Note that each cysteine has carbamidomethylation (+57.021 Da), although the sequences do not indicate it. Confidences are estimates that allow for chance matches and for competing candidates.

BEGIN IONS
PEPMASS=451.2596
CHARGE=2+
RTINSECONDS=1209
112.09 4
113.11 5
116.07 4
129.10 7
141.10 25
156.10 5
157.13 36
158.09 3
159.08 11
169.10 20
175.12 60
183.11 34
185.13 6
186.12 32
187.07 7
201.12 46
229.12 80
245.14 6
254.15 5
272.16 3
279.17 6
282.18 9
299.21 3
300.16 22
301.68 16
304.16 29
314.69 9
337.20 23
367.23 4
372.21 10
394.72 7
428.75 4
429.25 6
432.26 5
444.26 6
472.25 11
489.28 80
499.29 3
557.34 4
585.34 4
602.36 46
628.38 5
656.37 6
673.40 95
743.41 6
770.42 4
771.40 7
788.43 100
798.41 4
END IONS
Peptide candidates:
1. LDAKAVER	0.99
Matched intensity: 62%; Backbone bonds with an ion: 6 of 7
Ions assigned:
* 112.09 = immonium R-NH3
* 158.09 = y(1)-NH3
* 159.08 = internal-DA-CO
* 175.12 = y(1)
* 187.07 = internal-DA
* 201.12 = a(2)
* 229.12 = b(2)
* 272.16 = a(3)
* 299.21 = internal-KAV
* 300.16 = b(3)
* 301.68 = y(5)²⁺
* 304.16 = y(2)
* 337.20 = y(6)²⁺
* 394.72 = y(7)²⁺
* 499.29 = b(5)
* 585.34 = y(5)-NH3
* 602.36 = y(5)
* 656.37 = y(6)-NH3
* 673.40 = y(6)
* 770.42 = y(7)-H2O
* 771.40 = y(7)-NH3
* 788.43 = y(7)

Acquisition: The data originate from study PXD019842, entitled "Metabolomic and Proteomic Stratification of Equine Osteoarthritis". Sample origin: Equus caballus. Synovial fluid from horses with varying osteoarthritis severity was analysed by label-free proteomics, both native and after ProteoMiner depletion. The study aims to find protein markers that stratify osteoarthritis severity. Recorded for this sample: material: synovial fluid; extract: native (no depletion). Digest: trypsin. These spectra were measured on Q Exactive.